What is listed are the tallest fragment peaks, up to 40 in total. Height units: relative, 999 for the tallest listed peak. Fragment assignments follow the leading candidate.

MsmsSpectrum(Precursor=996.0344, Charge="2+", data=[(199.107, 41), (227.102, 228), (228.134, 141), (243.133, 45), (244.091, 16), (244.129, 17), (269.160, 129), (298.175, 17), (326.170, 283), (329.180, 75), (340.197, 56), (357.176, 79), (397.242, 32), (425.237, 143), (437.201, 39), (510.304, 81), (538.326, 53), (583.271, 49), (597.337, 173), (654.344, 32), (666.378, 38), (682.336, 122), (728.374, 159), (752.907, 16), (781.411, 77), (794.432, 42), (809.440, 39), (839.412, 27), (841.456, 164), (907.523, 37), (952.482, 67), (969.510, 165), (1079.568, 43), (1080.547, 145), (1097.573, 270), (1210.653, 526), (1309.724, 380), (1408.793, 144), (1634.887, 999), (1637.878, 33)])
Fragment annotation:
  269.160 y2 +HL
  340.197 y3 +A
  510.304 y5 +GL
  597.337 y6 +S
  728.374 y7 +M
  841.456 y8 +L
  969.510 y9 +Q
  1097.573 y10 +Q
  1210.653 y11 +L
  1309.724 y12 +V
  1408.793 y13 +V
  1634.887 y15 +PE
  228.134 b3 +GGL
  357.176 b4 +E
  583.271 b6 +PE
  682.336 b7 +V
  781.411 b8 +V
  952.482 y9-17
  1079.568 y10-18
  1080.547 y10-17
  809.440 y15-17^2+
  329.180 a4
  654.344 a7
  199.107 internal EP-28
  227.102 internal EP
  243.133 internal LE
  326.170 internal PEV
  425.237 internal PEVV
  666.378 internal PEVVLQ
Leading candidate: GGLEPEVVLQQLMSGLAHL
Reliability: 99%
Alternatives: none in contention
Chemical formula: C88H147N23O27S; Precursor error: -0.8 ppm; Source protein: Serine/threonine-protein kinase/endoribonuclease IRE2 (ERN2, Q76MJ5); Location: 610-628; Termini: one end was not made by the enzyme

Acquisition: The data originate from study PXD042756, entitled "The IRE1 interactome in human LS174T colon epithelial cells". Organism of origin: Homo sapiens. Sample conditions: strain: LS174T; material: colon epithelial cell line. Digestion protease: trypsin. Instrument = Q Exactive. Fragments with a clear isotope pattern were recalculated as singly charged ions.